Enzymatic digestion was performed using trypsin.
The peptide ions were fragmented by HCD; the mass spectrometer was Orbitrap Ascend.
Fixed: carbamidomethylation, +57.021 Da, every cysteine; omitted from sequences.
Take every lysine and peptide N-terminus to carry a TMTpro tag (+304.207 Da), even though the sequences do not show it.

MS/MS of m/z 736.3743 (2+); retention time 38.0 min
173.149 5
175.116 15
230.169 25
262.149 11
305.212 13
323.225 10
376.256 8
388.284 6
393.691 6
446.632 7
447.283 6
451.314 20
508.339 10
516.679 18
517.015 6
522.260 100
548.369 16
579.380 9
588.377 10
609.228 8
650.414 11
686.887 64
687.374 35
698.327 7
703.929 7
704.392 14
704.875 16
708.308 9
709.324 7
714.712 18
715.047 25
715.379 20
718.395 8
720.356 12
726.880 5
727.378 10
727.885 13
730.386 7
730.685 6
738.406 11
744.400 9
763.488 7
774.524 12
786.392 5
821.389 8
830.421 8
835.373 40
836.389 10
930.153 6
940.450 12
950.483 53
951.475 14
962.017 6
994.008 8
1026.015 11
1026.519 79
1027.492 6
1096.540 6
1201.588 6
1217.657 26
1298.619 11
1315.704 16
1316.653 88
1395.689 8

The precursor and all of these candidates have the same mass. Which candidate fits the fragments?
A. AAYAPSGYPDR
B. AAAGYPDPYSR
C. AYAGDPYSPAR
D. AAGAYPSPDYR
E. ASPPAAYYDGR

AAAGYPDPYSR (B).

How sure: 0.99
Explained peaks: 175.12 is y1 | 262.15 is y2 | 522.26 is y4 | 376.26 is b1 | 447.28 is b2 | 738.41 is b5 | 950.48 is b7 | 727.38 is p-H2O++ | 305.21 is tag ion | 727.89 is p-H2O++ isotope